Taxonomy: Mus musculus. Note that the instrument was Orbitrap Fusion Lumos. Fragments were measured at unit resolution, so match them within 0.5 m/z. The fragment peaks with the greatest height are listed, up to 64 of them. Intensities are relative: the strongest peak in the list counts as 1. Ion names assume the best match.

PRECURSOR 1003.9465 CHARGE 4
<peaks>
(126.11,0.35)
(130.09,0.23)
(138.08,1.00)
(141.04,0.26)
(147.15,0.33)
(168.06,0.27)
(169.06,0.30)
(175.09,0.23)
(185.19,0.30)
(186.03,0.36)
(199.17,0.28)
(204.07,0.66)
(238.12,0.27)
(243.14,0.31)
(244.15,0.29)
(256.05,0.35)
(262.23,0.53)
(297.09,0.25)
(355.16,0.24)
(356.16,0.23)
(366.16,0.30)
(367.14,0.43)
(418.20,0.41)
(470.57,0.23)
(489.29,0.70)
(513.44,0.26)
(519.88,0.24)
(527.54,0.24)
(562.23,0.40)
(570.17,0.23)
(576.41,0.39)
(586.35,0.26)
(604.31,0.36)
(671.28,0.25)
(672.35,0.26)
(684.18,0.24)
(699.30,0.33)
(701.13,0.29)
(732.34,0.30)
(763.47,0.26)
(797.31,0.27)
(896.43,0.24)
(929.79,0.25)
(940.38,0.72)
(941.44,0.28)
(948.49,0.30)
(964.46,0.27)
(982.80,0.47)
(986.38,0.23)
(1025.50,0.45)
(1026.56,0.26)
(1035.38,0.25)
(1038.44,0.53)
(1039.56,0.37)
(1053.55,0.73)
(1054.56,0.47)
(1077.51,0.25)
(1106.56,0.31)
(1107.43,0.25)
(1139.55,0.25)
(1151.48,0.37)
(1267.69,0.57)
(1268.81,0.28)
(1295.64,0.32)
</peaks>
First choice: no peptide assigned
Precursor neutral mass: 4011.757 Da